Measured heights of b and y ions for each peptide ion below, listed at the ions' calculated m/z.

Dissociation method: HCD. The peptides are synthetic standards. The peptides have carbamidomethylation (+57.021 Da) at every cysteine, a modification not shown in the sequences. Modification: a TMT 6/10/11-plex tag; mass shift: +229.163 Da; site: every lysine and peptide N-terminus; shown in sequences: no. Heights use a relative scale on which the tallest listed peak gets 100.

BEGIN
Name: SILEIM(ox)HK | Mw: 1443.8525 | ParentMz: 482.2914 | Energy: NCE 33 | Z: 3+
672.413 100.0 b4
257.171 93.0 y2²⁺
376.276 90.0 y1
513.335 89.0 y2
543.370 39.0 b3
430.286 32.0 b2
785.497 28.0 b5
330.689 23.0 y3²⁺
317.202 8.0 b1
387.231 8.0 y4²⁺
660.370 8.0 y3
932.532 4.0 b6
535.299 1.0 b7²⁺
END

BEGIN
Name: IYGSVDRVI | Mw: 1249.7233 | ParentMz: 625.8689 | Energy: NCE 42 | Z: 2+
387.271 100.0 y3
343.254 68.0 b1
650.371 65.0 b4
864.466 46.0 b6
908.484 46.0 y8
510.787 41.0 b7²⁺
563.339 25.0 b3
506.318 23.0 b2
231.170 20.0 y2
745.420 19.0 y7
749.440 19.0 b5
132.102 7.0 y1
502.298 6.0 y4
688.399 5.0 y6
560.322 4.0 b8²⁺
601.367 2.0 y5
END

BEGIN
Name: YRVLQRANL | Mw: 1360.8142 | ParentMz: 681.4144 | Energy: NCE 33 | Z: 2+
615.867 100.0 b8²⁺
523.327 75.0 b6²⁺
558.846 33.0 b7²⁺
549.335 24.0 b2
813.494 21.0 y7
393.234 10.0 b1
714.426 10.0 y6
473.283 7.0 y4
485.301 7.0 y8²⁺
246.145 5.0 y2
445.276 5.0 b5²⁺
889.546 5.0 b5
601.342 4.0 y5
761.487 4.0 b4
END

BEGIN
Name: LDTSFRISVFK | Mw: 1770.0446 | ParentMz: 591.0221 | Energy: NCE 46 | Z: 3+
458.281 100.0 b2
523.344 92.0 y2
646.361 90.0 b4
376.276 75.0 y1
709.445 63.0 y4
559.329 41.0 b3
343.254 34.0 b1
622.413 29.0 y3
822.529 26.0 y5
793.429 25.0 b5
657.393 19.0 y9²⁺
575.327 7.0 b8²⁺
714.906 5.0 y10²⁺
489.819 3.0 y6²⁺
563.353 3.0 y7²⁺
606.869 3.0 y8²⁺
624.861 3.0 b9²⁺
698.395 3.0 b10²⁺
949.530 3.0 b6
531.811 2.0 b7²⁺
1428.805 2.0 y10
END